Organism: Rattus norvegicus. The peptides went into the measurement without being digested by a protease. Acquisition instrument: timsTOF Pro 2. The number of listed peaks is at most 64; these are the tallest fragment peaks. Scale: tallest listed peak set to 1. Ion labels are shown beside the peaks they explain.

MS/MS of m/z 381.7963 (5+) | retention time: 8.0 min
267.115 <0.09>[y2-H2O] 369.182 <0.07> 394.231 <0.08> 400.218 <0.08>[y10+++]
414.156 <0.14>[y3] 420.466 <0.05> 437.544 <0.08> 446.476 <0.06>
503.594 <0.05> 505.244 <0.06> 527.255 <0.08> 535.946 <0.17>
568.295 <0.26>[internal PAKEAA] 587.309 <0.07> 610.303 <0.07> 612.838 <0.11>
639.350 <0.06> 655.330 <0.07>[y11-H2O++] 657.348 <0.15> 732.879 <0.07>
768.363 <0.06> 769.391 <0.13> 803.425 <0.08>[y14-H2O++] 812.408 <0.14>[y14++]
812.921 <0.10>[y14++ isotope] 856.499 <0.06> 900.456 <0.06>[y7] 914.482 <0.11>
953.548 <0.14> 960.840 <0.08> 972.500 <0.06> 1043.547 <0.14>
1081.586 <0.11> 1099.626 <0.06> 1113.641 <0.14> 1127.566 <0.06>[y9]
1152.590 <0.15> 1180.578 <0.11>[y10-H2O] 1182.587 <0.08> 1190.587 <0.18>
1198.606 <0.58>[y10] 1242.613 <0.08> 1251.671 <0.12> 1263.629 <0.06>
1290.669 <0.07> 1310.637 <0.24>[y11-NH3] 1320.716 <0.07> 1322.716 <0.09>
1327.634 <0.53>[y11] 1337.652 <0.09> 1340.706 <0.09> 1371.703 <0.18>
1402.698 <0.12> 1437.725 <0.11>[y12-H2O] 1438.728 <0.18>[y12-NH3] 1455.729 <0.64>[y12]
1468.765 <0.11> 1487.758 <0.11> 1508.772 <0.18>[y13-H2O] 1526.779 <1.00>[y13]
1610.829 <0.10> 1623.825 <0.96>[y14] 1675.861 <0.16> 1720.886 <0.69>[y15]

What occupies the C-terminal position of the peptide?
That is histidine (H).

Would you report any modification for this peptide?
No reportable modification.

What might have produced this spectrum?
* SPPPAKEAARTKEKEEH - 0.95

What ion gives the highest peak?
For m/z 1526.779, the assignment is y13: the last 13 residues (AKEAARTKEKEEH), charge 1+.